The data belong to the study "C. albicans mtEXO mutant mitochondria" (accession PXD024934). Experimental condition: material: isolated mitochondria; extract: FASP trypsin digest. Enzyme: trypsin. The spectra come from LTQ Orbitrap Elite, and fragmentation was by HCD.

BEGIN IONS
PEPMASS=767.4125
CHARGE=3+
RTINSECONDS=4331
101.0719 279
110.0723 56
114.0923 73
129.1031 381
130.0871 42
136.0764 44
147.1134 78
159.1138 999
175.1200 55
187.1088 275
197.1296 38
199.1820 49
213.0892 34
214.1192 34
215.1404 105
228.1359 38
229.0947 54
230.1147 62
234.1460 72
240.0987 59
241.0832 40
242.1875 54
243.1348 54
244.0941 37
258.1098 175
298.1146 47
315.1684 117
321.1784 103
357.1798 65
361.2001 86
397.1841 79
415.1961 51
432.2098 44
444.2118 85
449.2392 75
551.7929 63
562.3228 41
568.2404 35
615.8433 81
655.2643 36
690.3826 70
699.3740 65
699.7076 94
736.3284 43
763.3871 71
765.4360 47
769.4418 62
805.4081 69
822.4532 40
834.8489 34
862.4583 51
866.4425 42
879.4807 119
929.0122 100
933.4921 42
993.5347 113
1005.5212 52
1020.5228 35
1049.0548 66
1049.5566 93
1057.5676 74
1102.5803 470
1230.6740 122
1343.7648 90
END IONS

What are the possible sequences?
#1 SVQEVNNSVIKPSIDQIQSSK [0.99]

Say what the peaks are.
101.0719,imm. Q
129.1031,y1-H2O
130.0871,y1-NH3
147.1134,y1
159.1138,a2
187.1088,b2
214.1192,VN internal
228.1359,VQ internal
229.0947,NN internal
230.1147,QE-CO internal
234.1460,y2
240.0987,QE-H2O internal
242.1875,IK internal
244.0941,DQ internal
258.1098,QE internal
315.1684,b3
321.1784,y3
357.1798,VQE internal
415.1961,VNNS internal
432.2098,y4-NH3
444.2118,b4
449.2392,y4
551.7929,y10 2+
562.3228,y5
615.8433,y11 2+
690.3826,y6
765.4360,y14 2+
805.4081,y7
822.4532,y15 2+
879.4807,y16 2+
929.0122,y17 2+
993.5347,y18 2+
1005.5212,y9
1049.0548,y19-NH3 2+
1049.5566,y19-NH3 2+ isotope
1057.5676,y19 2+
1102.5803,y10
1230.6740,y11
1343.7648,y12

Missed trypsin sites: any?
No missed cleavages.